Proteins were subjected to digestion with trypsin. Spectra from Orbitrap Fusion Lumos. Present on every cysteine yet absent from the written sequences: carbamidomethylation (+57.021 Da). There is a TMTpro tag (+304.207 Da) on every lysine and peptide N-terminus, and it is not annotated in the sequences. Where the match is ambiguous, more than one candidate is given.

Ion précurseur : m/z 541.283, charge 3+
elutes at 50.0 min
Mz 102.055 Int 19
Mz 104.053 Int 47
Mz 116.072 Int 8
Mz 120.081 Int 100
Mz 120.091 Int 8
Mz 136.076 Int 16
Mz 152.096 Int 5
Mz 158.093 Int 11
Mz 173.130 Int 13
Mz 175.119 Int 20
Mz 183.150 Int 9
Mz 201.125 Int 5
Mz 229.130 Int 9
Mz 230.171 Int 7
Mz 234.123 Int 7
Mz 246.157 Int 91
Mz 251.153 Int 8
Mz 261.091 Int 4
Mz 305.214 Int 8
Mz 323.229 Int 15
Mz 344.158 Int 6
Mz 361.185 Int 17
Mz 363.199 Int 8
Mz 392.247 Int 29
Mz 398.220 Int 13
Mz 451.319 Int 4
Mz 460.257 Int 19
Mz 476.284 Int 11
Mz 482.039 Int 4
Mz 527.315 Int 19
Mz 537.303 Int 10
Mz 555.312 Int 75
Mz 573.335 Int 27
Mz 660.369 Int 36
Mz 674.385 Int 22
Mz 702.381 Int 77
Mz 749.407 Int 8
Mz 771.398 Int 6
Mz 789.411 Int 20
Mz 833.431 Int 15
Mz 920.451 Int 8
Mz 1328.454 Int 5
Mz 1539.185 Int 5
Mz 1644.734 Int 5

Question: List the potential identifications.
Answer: {"SYFMESLVDAR": "confident"}

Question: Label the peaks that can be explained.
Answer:
imm(E) 102.055
imm(M) 104.053
imm(F) 120.081
imm(Y) 136.076
y1-NH3 158.093
internal SL-CO 173.130
y1 175.119
internal SL 201.125
y2-NH3 229.130
y2 246.157
internal ME 261.091
intact tag 305.214
y3-NH3 344.158
y3 361.185
b1 392.247
y4 460.257
a2 527.315
b2-H2O 537.303
b2 555.312
y5 573.335
y6 660.369
a3 674.385
b3 702.381
y7-H2O 771.398
y7 789.411
y8 920.451

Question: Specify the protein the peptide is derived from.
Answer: Liprin-alpha-3 (Ppfia3, P60469), residues 972 to 982.

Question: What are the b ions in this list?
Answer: b1, b2 and b3.